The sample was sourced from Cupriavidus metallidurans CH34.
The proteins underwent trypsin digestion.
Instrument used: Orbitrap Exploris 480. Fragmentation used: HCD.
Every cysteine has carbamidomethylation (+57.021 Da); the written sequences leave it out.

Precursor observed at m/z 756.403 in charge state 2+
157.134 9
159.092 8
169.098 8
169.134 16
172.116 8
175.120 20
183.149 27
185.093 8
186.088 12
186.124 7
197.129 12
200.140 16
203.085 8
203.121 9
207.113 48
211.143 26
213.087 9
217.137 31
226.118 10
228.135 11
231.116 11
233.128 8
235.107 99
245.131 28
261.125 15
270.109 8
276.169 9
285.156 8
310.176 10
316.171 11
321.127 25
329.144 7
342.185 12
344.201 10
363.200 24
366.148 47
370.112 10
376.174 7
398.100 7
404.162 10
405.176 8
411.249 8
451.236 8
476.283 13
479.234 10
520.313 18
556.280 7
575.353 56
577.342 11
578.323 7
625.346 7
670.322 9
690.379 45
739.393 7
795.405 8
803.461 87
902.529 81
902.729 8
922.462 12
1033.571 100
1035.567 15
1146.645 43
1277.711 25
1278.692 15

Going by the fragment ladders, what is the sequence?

The neutral mass is 1510.791 Da for the 2+ precursor at m/z 756.403.

y ladder as read from the C-terminus, with water plus a proton (19.018) as the base:
y1 175.120: +156.102 = R
y2 276.169: +101.049 = T
y3 363.200: +87.031 = S
y4 476.283: +113.083 = L/I
y5 575.353: +99.070 = V
y6 690.379: +115.026 = D
y7 803.461: +113.082 = L/I
y8 902.529: +99.068 = V
y9 1033.571: +131.042 = M
y10 1146.645: +113.074 = L/I
From: last y ion; to: whole peptide (MH+); difference: 365.15 = unidentified residues

Starting from a proton (1.007), the b series reads from the N-terminus:
b2 235.107: +234.100 = possibly A + Y, or F + S, or H + P
b3 366.148: +131.041 = M
b4 479.234: +113.086 = L/I

Reading, N- to C-terminus: [234.100 Da]MLMVLDVLSTR (unresolved stretches are given as masses). I and L are not distinguished.

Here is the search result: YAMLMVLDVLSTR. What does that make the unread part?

- YA: calculated 234.100, observed 234.100
Total: 1510.789 Da calculated, 1510.791 Da from the precursor.

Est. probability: 0.99
Peak annotations: y9 (1033.571), b2 (235.107), y7 (803.461), y8 (902.529), y5 (575.353), a2 (207.113), b3 (366.148), y6 (690.379), y10 (1146.645), int(ML-CO) (217.137), int(ML) (245.131), y11 (1277.711), y3 (363.200), y1 (175.120), y4 (476.283), int(AML) (316.171), int(MV) (231.116), int(LMV) (344.201), b4 (479.234), int(MV-CO) (203.121), y2 (276.169), int(AM) (203.085), a4 (451.236), int(MLM) (376.174)